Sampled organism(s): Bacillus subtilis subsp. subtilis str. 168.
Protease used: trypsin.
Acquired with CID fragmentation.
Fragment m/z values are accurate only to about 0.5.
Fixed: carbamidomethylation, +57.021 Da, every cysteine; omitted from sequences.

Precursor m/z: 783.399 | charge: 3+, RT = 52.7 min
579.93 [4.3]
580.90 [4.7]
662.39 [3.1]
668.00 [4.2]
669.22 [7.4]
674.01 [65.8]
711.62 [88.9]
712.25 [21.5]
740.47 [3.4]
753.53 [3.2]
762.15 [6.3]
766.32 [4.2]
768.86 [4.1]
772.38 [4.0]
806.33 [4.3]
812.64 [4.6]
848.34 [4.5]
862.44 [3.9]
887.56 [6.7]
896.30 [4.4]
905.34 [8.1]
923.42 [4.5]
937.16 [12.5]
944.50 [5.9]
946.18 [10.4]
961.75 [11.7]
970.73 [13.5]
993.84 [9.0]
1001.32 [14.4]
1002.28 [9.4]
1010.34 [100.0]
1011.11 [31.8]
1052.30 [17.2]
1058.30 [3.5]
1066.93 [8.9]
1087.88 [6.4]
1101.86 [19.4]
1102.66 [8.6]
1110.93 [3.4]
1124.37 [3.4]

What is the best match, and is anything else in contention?
- TDIPLNATGERQARETGEYVK (99%)

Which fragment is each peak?
812.64: y14++
905.34: y16++
1010.34: y18++
674.01: y18+++
1066.93: y19++
711.62: y19+++
1124.37: y20++
970.73: b18++
1101.86: b20++
961.75: y17++ or b18-H2O++
1052.30: b19++ or y9